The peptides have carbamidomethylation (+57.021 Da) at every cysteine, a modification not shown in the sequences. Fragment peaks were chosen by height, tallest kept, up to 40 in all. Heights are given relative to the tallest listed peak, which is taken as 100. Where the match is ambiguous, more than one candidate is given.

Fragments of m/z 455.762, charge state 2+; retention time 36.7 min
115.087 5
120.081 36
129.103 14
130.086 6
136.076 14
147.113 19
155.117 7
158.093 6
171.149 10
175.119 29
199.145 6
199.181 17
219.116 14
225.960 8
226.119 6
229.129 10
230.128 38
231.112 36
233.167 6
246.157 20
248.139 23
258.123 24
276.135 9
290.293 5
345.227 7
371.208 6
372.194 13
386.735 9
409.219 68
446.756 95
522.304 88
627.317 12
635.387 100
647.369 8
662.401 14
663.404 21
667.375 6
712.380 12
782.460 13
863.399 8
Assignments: 175.119 y1 +R | 246.157 y2 +A | 409.219 y3 +Y | 522.304 y4 +L | 635.387 y5 +L | 782.460 y6 +F | 276.135 b2 +QF | 158.093 y1-NH3 | 229.129 y2-NH3 | 258.123 b2-H2O | 371.208 b3-H2O | 372.194 b3-NH3 | 248.139 a2 | 446.756 p-H2O++ | 120.081 Imm-F | 136.076 Imm-Y
Top candidate: QFLLYAR, 99%
Molecular formula: C44H67N11O10 | Theoretical neutral mass: 909.5072 Da | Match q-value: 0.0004 | Source protein: EGF-like domain-containing protein (SMAX5B_014046, A0A2U9BGW7) | Species: Scophthalmus maximus | Order not shown by the fragments: none

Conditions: In terms of species, the sample is from Scophthalmus maximus. Recorded for this sample: material: liver lipid droplets; time: 48 hours post-injection; treatment: PBS injection (control). Protease used: trypsin. Spectra were recorded on Q Exactive HF using HCD fragmentation.